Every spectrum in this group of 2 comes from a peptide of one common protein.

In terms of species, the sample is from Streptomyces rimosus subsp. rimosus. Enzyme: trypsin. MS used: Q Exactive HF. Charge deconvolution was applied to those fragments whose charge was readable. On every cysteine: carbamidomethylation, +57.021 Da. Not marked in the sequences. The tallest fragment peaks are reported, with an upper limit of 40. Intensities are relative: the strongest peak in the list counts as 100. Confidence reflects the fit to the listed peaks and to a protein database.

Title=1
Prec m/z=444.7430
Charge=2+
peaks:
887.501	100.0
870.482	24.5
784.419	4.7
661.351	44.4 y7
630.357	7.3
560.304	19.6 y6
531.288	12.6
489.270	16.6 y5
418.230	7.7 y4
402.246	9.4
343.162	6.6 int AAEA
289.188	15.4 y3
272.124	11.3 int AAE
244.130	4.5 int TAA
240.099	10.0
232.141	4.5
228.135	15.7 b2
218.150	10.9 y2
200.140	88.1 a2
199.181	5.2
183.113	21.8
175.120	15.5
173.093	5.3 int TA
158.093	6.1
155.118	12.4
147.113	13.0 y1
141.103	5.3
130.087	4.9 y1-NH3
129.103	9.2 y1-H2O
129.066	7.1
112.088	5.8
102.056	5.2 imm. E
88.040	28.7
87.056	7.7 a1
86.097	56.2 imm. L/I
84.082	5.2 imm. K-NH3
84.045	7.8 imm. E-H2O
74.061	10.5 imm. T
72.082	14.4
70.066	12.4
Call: NLTAAEAAK
Est. probability: 99%

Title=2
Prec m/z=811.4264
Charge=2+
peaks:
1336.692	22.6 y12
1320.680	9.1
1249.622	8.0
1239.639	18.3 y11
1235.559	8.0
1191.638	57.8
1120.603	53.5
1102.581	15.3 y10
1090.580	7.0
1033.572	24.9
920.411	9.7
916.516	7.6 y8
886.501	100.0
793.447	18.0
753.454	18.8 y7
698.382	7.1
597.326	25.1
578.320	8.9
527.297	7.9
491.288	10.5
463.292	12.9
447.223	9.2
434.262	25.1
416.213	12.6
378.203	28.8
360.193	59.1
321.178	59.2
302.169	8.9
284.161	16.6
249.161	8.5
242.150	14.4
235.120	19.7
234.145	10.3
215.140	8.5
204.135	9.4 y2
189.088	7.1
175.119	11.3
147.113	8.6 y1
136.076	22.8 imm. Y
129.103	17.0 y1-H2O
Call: VWPHADYPPIEIGK
Est. probability: 90%

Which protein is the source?
Catalase (bca2, A0ABY3YYN6).

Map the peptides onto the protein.
NLTAAEAAK (233-241), VWPHADYPPIEIGK (291-304).

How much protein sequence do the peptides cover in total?
Out of 493 residues, 23; that is 5%.